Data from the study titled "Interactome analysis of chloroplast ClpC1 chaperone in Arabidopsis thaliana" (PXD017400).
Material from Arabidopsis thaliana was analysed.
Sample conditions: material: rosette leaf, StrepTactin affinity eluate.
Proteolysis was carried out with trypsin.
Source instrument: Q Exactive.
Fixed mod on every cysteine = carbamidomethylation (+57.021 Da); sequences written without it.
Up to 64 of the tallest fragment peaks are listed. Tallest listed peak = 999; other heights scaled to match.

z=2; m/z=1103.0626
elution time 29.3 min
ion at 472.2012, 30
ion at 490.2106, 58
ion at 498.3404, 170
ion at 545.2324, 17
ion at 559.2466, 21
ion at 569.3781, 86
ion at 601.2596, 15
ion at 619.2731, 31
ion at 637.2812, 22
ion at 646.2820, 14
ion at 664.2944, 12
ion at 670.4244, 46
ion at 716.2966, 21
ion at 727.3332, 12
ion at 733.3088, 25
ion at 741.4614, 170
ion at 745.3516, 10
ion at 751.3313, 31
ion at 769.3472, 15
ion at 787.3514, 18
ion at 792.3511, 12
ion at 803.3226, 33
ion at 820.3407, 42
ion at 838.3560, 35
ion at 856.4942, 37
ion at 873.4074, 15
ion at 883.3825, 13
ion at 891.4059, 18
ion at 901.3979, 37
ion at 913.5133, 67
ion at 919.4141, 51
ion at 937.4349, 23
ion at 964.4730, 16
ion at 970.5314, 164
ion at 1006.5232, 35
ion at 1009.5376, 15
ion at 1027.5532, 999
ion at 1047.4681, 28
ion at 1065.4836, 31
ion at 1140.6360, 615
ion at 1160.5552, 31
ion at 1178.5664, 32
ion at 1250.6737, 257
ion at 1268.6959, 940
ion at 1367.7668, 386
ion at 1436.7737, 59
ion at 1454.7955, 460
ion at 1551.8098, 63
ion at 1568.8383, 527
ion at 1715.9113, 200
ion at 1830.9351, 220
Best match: SSSLDFNSVQLGGGDATAPLLR
Confidence: 0.99
Modifications: none
Formula: C94H153N27O34
Mass error: +1.5 ppm
Bonds covered: 15 of 21
Residues the ladder does not order: S1-L4, P19-R22
Interpreted peaks:
1027.5532: y11
1268.6959: y13
1140.6360: y12
1568.8383: y16
1454.7955: y15
1367.7668: y14
1250.6737: y13-H2O
1830.9351: y18
1715.9113: y17
741.4614: y7
498.3404: y4
970.5314: y10
569.3781: y5
913.5133: y9
1551.8098: y16-NH3
1436.7737: y15-H2O
490.2106: b5
919.4141: b9-H2O
670.4244: y6
820.3407: b8-H2O
856.4942: y8
838.3560: b8
1178.5664: b11
619.2731: b6-H2O
1065.4836: b10
1160.5552: b11-H2O
751.3313: b7
472.2012: b5-H2O
1047.4681: b10-H2O
733.3088: b7-H2O
937.4349: b9
637.2812: b6
1009.5376: y11-H2O